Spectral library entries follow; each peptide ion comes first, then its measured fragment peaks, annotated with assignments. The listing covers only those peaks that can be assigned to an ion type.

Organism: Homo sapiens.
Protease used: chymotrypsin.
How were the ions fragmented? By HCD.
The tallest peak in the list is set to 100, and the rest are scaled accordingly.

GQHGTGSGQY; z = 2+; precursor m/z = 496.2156
101.071	13	Q immonium
110.072	16	H immonium
136.076	54	Y immonium
145.061	7	internal GS
169.061	7	b2-17
182.082	100	y1
186.088	29	b2
195.088	7	internal HG
273.120	5	internal SGQ
292.130	14	y2-18
293.114	61	y2-17
304.132	11	b7-18^2
305.136	11	b3-18
310.140	4	y2
323.147	17	b3
332.645	18	b8-18^2
341.650	7	b8^2
350.136	33	y3-17
380.169	9	b4
396.674	8	b9-18^2
405.679	7	b9^2
463.206	4	b5-18
481.217	19	b5
487.704	4	parent-17^2
520.228	9	b6-18
538.238	25	b6
597.276	6	a7
607.260	34	b7-18
625.270	53	b7
654.297	6	a8
664.281	24	b8-18
682.292	44	b8
782.355	7	a9
792.340	15	b9-18
793.329	7	b9-17
810.350	72	b9
ID confidence: 0.99